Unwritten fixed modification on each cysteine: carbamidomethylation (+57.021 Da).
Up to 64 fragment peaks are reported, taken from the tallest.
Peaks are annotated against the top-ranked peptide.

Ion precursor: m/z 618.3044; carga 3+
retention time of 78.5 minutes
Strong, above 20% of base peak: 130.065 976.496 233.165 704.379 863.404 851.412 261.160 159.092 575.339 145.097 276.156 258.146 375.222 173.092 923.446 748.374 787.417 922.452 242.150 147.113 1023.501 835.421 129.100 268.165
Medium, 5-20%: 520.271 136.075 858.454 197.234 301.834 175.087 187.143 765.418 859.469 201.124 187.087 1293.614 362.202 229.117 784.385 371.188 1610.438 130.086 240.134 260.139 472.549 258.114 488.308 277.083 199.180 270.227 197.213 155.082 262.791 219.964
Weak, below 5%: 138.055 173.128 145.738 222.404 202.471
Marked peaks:
| m/z | ion |
|---|---|
| 147.113 | y(1) |
| 276.156 | y(2) |
| 375.222 | y(3) |
| 488.308 | y(4) |
| 575.339 | y(5) |
| 704.379 | y(6) |
| 851.412 | y(7) |
| 922.452 | y(8) |
| 1023.501 | y(9) |
| 173.092 | b(2) |
| 130.086 | y(1)-NH3 |
| 258.146 | y(2)-H2O |
| 787.417 | y(7)-CH4SO |
| 858.454 | y(8)-CH4SO |
| 1293.614 | y(11)-NH3 |
| 155.082 | b(2)-H2O |
| 268.165 | b(3)-H2O |
| 145.097 | a(2) |
| 159.092 | Imm-W |
Candidates: {"ATIQETWTAM[Oxidation]ESLVEK": "near certain, 99%"}
Mods: oxidation on M10 | Mass error: -0.6 ppm | Explained intensity: 42% | Cleavages seen: 10 of 15 | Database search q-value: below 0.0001 | Protein's organism: Sordaria macrospora | Precursor neutral mass: 1851.891 Da | Order not shown by the fragments: A1-T2, I3-W7

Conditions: The sample under study is from Sordaria macrospora. Experimental condition: strain: R19027 (wild type); genotype: wild type; genome: PRJNA391581; material: mycelium; time: 7 days; medium: BMM liquid medium; method: trypsin digestion, pH 8. Proteolysis: trypsin.